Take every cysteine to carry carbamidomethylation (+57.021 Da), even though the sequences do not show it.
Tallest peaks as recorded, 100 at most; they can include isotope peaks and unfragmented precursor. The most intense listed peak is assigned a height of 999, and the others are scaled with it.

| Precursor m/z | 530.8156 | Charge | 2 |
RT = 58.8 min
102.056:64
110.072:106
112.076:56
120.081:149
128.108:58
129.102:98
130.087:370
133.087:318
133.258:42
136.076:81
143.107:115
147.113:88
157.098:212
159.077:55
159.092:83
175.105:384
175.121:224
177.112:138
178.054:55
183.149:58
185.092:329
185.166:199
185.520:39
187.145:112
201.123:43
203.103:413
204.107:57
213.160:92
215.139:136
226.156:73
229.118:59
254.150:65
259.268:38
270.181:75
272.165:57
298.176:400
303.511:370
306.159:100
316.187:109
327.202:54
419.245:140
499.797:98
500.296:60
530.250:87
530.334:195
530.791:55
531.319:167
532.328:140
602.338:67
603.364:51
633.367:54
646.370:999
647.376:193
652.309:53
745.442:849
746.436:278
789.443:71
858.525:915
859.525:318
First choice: TTLVNLLMR
ID confidence: 0.99
Other contenders: none
Mods: none | Theoretical neutral mass: 1059.6111 Da | Mass error: +5.3 ppm | Explained intensity: 58% | Cleavages seen: 6 of 8 | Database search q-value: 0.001 | Residues whose order the peaks leave open: N5-L6
Annotated peaks: 646.370 is y5 | 858.525 is y7 | 745.442 is y6 | 203.103 is b2 | 298.176 is b3-H2O | 175.105 is a2 | 185.092 is b2-H2O | 859.525 is y7 M+1 | 175.121 is y1 | 185.166 is internal LV-CO | 647.376 is y5 M+1 | 419.245 is y3 | 215.139 is internal TL | 187.145 is internal TL-CO | 316.187 is b3 | 306.159 is y2 | 213.160 is internal LV | 204.107 is b2 M+1 | 327.202 is internal LVN

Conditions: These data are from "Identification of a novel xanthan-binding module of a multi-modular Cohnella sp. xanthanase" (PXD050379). Organism(s): Cohnella sp. Conditions of this sample: strain: 56 VKM B-36720; genome: JAZDQE000000000; material: culture supernatant (secretome); extract: in-gel tryptic digest. The digesting enzyme was trypsin. Instrument: Q Exactive HF; fragmentation: HCD.